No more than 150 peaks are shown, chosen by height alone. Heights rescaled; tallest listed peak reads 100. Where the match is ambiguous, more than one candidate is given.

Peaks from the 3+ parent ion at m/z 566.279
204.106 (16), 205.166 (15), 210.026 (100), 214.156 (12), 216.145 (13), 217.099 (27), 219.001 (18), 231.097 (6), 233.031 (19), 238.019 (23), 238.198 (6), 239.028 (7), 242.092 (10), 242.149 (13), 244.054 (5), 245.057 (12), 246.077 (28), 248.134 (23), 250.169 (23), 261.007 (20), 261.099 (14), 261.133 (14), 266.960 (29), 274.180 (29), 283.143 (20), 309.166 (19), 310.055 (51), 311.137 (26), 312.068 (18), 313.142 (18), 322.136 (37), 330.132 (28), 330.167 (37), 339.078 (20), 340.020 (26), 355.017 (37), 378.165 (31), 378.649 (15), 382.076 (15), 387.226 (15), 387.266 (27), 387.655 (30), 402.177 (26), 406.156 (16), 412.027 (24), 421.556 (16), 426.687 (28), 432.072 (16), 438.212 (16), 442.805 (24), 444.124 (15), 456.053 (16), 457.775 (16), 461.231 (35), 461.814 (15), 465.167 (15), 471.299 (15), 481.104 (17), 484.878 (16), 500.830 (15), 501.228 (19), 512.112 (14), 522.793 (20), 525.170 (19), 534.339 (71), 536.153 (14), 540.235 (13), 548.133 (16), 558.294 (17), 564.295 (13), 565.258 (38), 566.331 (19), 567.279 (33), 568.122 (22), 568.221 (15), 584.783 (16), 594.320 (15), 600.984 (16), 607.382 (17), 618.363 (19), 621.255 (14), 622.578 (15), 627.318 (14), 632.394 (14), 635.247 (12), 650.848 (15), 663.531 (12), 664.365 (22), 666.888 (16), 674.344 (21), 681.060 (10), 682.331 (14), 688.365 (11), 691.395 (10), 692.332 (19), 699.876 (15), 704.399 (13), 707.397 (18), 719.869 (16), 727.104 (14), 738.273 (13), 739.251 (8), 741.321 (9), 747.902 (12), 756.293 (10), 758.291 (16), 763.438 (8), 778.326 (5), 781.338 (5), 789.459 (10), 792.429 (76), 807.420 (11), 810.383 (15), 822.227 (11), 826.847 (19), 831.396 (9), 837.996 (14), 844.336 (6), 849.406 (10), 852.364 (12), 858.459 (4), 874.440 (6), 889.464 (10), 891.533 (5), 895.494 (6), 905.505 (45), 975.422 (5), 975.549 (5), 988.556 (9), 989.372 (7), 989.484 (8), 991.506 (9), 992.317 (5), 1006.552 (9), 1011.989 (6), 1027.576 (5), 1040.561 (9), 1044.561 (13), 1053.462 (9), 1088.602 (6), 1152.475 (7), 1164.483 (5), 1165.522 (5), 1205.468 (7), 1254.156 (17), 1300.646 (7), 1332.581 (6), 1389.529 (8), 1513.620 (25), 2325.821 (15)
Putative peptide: TAGMENSTLEEFLVR
P(correct): 0.90
Molecular formula: C72H117N19O26S
Monoisotopic mass: 1695.8138 Da
Explained intensity: 9%
Bonds covered: 5 of 14
Source protein: ATPase synthesis protein 25, mitochondrial (ATP25, Q03153)
Taxon: Saccharomyces cerevisiae
Residues the ladder does not order: T1-S7, L13-R15
What each peak is:
* 792.429 = y6
* 534.339 = y4
* 905.505 = y7
* 387.266 = y3
* 1006.552 = y8
* 988.556 = y8-H2O

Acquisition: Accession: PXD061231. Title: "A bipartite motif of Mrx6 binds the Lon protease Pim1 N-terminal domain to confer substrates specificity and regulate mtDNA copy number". The sample analysed here came from Saccharomyces cerevisiae. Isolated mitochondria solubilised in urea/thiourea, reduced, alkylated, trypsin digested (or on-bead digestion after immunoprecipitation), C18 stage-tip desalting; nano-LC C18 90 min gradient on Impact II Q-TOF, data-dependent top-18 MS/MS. Conditions of this sample: material: mitochondria. The proteins underwent trypsin digestion. Spectra were acquired on impact II. The peak lists were processed by MaxQuant, which moves fragments of known charge to their 1+ m/z.